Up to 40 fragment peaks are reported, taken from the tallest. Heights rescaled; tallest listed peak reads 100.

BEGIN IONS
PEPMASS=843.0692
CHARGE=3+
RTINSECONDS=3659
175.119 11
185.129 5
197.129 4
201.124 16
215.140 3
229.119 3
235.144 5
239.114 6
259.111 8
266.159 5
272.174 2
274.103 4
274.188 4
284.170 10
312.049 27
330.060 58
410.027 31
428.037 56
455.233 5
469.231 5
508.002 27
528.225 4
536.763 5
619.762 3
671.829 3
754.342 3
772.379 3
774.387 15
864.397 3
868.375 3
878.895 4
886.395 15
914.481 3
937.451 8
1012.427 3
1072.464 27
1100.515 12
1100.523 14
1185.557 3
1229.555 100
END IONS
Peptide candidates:
  SADLLHHYYEIIWDEEQTHK, probability 90%
Bonds covered: 9 of 19 | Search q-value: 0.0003 | Observed mass: 2526.186 Da | Residues the ladder does not order: S1-D3, L4-H7, D14-T18, H19-K20
Explained peaks:
m/z 201.124: internal-DL-CO
m/z 229.119: internal-DL
m/z 239.114: internal-TH
m/z 266.159: y2-H2O
m/z 274.103: b3
m/z 284.170: y2
m/z 469.231: b8++
m/z 528.225: y8-NH3++
m/z 671.829: b11++
m/z 754.342: y6-NH3
m/z 774.387: b7
m/z 868.375: y7-H2O
m/z 886.395: y7
m/z 937.451: b8
m/z 1072.464: y8
m/z 1100.515: b9
m/z 1185.557: y9
m/z 1229.555: b10

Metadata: Proteolysis: trypsin.